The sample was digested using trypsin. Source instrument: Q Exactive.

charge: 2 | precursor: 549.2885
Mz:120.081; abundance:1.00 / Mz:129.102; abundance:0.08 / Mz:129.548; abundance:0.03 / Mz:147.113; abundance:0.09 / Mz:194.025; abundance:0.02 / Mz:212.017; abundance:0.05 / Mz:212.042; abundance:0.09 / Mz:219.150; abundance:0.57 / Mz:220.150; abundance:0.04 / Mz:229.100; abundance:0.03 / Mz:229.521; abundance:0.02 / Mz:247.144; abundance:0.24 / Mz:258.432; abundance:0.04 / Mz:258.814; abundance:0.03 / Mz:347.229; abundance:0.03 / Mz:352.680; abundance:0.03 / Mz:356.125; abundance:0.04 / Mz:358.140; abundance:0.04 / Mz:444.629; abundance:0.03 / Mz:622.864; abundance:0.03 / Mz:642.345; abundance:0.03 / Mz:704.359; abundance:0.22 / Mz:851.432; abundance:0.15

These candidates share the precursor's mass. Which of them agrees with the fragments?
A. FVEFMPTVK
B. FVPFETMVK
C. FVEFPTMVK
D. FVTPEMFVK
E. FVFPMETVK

Best fit: E
Compare the matched b and y ions: 4 for A, 3 for B, 3 for C, 3 for D and 6 for E.

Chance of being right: 0.99
Fragment annotation:
- y1, 147.113
- y3, 347.229
- y6, 704.359
- y6²⁺, 352.680
- y7, 851.432
- b2, 247.144
- y1-H2O, 129.102
- a2, 219.150
- internal PM, 229.100
- internal PME, 358.140
- immonium F, 120.081
- a2 13C, 220.150